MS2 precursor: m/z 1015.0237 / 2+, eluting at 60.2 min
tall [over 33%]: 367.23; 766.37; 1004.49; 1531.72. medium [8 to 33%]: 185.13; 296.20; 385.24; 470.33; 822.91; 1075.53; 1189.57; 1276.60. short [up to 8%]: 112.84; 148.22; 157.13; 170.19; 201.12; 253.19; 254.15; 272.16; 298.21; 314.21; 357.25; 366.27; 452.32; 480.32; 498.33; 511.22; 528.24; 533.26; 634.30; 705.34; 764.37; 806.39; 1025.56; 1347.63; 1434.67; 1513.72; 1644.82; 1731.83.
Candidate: IALSLPSASNAPTTATGEAEK
Estimated confidence: firm, 99%
Modifications: none
Mass error: -2.3 ppm
Intensity explained: 93%
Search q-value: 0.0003
Measured neutral mass: 2028.033 Da
Order not shown by the fragments: I1-A2, P12-T13, G17-K21
Annotated peaks:
a2: 157.13
b2: 185.13
int LS: 201.12
int ALS-H2O: 254.15
int ALS: 272.16
int LSL-H2O: 296.20
b3: 298.21
int LSL: 314.21
a4: 357.25
b4-H2O: 367.23
b4: 385.24
a5: 470.33
b5-H2O: 480.32
b5: 498.33
int PSASNA: 528.24
y5: 533.26
y6: 634.30
y7: 705.34
y16(2+): 766.37
y8: 806.39
y17(2+): 822.91
y10: 1004.49
b11: 1025.56
y11: 1075.53
y12: 1189.57
y13: 1276.60
y14: 1347.63
y15: 1434.67
y16-H2O: 1513.72
y16: 1531.72
y17: 1644.82
y18: 1731.83

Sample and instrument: Organisms in this study: Yarrowia lipolytica and Rhodotorula toruloides. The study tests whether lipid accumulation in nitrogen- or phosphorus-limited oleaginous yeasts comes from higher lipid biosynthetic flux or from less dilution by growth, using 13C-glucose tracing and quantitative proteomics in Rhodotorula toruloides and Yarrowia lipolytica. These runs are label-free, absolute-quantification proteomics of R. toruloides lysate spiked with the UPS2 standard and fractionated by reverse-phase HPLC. Sample details: strain: IFO0880; material: cells; method: label-free data-dependent acquisition, Orbitrap Fusion Lumos. Peptides were produced with trypsin as the protease. Tandem mass spectra were obtained by HCD.